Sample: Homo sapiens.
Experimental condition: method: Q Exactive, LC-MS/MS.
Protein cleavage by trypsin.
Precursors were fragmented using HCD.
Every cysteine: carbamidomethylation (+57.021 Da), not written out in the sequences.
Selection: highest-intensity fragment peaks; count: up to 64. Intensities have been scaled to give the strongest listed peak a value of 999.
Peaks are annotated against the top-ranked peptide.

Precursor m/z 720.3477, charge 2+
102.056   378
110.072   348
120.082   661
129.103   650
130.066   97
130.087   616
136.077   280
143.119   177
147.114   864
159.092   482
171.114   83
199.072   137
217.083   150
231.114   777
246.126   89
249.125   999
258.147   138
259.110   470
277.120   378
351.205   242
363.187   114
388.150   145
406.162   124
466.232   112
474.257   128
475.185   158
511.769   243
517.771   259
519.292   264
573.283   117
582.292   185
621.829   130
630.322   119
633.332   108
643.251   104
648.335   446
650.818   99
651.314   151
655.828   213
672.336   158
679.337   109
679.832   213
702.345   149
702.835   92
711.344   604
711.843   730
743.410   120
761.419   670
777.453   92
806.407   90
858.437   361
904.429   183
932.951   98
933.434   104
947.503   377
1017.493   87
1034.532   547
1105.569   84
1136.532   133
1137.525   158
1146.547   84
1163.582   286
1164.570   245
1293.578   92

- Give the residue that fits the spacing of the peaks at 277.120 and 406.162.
  The difference is 129.042, which corresponds to glutamate (E), residue mass 129.043.

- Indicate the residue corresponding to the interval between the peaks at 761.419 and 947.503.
  With a residue mass of 186.079, tryptophan (W) matches the gap of 186.084.

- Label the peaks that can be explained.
  147.114 (y1), 363.187 (y3), 519.292 (y4), 648.335 (y5), 761.419 (y6), 947.503 (y7), 474.257 (y7 2+), 1034.532 (y8), 517.771 (y8 2+), 1163.582 (y9), 582.292 (y9 2+), 655.828 (y10 2+), 277.120 (b2), 406.162 (b3), 1293.578 (b10), 129.103 (y1-H2O), 130.087 (y1-NH3), 258.147 (y2-H2O), 630.322 (y5-H2O), 743.410 (y6-H2O), 1146.547 (y9-NH3), 573.283 (y9-H2O 2+), 259.110 (b2-H2O), 388.150 (b3-H2O), 475.185 (b4-H2O), 102.056 (a1), 249.125 (a2), 711.344 (precursor-H2O 2+), 199.072 (internal ES-H2O), 217.083 (internal ES), 120.082 (imm F), 159.092 (imm W), 711.843 (precursor-H2O 2+ iso1)

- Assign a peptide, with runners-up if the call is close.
  EFESWLERSEK
How sure: very high

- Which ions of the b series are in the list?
  b2, b3 and b10.

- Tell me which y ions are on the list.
  y1, y3, y4, y5, y6, y7, y8, y9 and y10.

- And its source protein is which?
  Microtubule-actin cross-linking factor 1, isoforms 1/2/3/4/5 (MACF1, Q9UPN3), residues 3893 to 3903.